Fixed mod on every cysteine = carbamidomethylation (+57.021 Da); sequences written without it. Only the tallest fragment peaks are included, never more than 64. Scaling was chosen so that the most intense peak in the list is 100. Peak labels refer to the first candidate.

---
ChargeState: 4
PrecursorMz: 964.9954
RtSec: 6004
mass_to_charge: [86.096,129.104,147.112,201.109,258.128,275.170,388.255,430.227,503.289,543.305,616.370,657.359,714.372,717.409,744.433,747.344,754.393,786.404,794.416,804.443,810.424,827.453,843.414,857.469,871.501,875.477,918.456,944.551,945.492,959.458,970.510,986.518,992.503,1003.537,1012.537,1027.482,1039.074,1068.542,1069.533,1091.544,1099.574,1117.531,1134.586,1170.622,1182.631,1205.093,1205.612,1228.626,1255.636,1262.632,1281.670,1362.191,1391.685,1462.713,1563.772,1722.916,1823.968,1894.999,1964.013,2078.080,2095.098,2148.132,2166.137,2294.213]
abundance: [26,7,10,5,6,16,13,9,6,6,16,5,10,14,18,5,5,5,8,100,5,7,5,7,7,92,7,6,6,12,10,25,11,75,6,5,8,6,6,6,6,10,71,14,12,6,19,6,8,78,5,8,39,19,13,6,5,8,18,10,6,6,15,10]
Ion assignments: imm. L/I at 86.096, y1 at 147.112, y2 at 275.170, y3 at 388.255, b4 at 430.227, b5 at 543.305, y5 at 616.370, b6 at 657.359, b7 at 714.372, y6 at 717.409, y7 at 804.443, b8-NH3 at 810.424, b8 at 827.453, y8-H2O at 857.469, y8 at 875.477, y9-NH3 at 986.518, y9 at 1003.537, b10 at 1012.537, y10 at 1134.586, b12 at 1182.631, y11 at 1205.612, y12 at 1262.632, b28++ at 1362.191, y13 at 1391.685, y14 at 1462.713, y15 at 1563.772, b19 at 1894.999, b20-H2O at 1964.013, b21-NH3 at 2078.080, b21 at 2095.098, b22-H2O at 2148.132, b22 at 2166.137, b23 at 2294.213
ID: LTSQINGLGQAVKNANDGISIAQTAEGAMQASTDILQK
Match confidence: 70%
Not ruled out: ITSQINGLGQAVKNANDGISIAQTAEGAMQASTDILQK 25%
Mass alone cannot separate the I and L versions.

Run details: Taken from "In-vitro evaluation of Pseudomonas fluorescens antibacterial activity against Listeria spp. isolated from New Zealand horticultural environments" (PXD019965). Derived from Pseudomonas fluorescens. Experimental condition: material: cells; medium: BHI broth; time: 24 h growth; extract: whole-cell lysate, tryptic digest. Protease: trypsin. These spectra were measured on TripleTOF 6600.